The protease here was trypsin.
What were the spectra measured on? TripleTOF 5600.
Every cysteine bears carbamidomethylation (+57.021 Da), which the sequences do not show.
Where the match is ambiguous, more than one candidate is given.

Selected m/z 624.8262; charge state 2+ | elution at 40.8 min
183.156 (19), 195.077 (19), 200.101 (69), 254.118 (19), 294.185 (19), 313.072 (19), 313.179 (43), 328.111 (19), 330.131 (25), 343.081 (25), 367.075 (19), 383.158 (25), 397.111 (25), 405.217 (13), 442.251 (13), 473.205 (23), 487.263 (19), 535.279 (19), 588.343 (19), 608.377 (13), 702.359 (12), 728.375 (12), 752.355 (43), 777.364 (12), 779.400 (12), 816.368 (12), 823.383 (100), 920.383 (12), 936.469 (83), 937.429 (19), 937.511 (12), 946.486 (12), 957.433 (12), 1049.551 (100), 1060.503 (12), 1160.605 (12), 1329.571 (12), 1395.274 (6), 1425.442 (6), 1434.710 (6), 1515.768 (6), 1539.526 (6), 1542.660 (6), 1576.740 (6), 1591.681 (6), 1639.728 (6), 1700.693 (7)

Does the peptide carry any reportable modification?
No reportable modification.

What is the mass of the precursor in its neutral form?
Applying (m/z − 1.00728) × 2 yields 1247.638 Da.

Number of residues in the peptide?
Peptide length = 11 residues.

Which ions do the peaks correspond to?
b2 (200.101), y2 (294.185), internal EAE (330.131), y3-H2O (405.217), y6 (752.355), y7 (823.383), y8 (936.469), y9 (1049.551), y10-NH3 (1160.605)

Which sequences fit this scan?
- AQIIAEAEEFK (prob. 98%)

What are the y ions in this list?
y2, y6, y7, y8 and y9.

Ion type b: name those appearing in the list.
b2.

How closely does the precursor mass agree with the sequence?
Calculation gives m/z 624.8272, hence an error of -1.5 ppm.